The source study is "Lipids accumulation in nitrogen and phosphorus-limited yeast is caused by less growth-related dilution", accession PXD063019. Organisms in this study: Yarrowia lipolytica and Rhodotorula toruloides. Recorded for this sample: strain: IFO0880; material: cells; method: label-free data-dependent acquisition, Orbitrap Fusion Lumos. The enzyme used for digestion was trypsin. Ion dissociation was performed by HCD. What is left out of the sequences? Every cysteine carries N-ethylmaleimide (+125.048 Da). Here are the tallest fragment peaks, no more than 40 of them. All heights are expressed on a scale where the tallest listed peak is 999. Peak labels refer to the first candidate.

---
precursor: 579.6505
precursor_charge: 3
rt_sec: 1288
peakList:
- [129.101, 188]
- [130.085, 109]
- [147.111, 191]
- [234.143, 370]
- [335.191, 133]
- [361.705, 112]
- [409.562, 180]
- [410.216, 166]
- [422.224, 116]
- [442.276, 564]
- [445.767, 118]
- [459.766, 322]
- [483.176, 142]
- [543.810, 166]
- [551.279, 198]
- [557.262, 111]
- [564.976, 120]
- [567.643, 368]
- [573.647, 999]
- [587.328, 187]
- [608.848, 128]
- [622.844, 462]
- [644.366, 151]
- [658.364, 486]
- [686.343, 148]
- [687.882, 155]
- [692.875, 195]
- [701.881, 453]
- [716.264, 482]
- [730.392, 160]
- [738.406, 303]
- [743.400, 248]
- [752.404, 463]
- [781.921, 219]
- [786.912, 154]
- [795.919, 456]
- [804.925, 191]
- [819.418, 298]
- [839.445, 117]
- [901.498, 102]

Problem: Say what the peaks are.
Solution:
147.111,y(1) +K
234.143,y(2) +S
335.191,y(3) +T
422.224,y(4) +S
819.418,y(9)
410.216,y(9) 2+
361.705,b(7) 2+
459.766,b(9) 2+ +PV
543.810,b(11) 2+ +PA
587.328,b(12) 2+ +S
622.844,b(13) 2+ +A
658.364,b(14) 2+ +A
701.881,b(15) 2+ +S
752.404,b(16) 2+ +T
795.919,b(17) 2+ +S
129.101,y(1)-H2O
130.085,y(1)-NH3
781.921,y(17)-H2O 2+
901.498,b(9)-NH3
692.875,b(15)-H2O 2+
743.400,b(16)-H2O 2+
786.912,b(17)-H2O 2+
573.647,parent-H2O 3+

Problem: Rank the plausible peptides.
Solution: RGPRPSAPVPASAASTSK
ID confidence: near certain

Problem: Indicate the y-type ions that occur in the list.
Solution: y1, y2, y3, y4 and y9.

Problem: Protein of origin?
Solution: PHD-type domain-containing protein (FGENESH: predicted gene_7.287, A0A0K3CLF5, Rhodotorula toruloides), residues 492 to 509.

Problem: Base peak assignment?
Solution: Identity of m/z 573.647: parent-H2O 3+ - the whole peptide after loss of water.

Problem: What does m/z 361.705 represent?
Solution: m/z 361.705 represents b(7) 2+, namely the first 7 residues (RGPRPSA), charge 2+.